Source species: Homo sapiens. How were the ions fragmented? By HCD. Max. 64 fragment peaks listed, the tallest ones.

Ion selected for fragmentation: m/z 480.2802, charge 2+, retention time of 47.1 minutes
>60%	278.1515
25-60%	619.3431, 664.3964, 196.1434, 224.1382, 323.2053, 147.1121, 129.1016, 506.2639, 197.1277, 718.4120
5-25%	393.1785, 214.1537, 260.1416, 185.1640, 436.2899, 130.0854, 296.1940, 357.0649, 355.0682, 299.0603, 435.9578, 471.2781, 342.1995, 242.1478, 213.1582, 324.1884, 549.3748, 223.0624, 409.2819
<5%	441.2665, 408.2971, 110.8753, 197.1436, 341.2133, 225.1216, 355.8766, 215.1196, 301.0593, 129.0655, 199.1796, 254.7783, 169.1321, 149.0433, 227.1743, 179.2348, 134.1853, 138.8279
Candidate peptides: {"QLVILDMK": "99%"}
Precursor mass error: -6.6 ppm; Cleavages seen: 6 of 7; From protein: Transmembrane emp24 domain-containing protein 10 (TMED10, P49755); Organism: Homo sapiens; Measured neutral mass: 958.546 Da
Ions assigned:
y1: 147.1121
y2: 278.1515
y3: 393.1785
y4: 506.2639
y5: 619.3431
y6: 718.4120
b2: 242.1478
b3: 341.2133
y1-H2O: 129.1016
y1-NH3: 130.0854
y2-H2O: 260.1416
b2-H2O: 224.1382
b2-NH3: 225.1216
b3-H2O: 323.2053
b3-NH3: 324.1884
b4-H2O: 436.2899
b5-H2O: 549.3748
b6-H2O: 664.3964
a2: 214.1537
parent-H2O++: 471.2781
internal LV-CO: 185.1640
internal IL-CO: 199.1796
internal LV: 213.1582
internal IL: 227.1743
internal ILD: 342.1995
internal VILD: 441.2665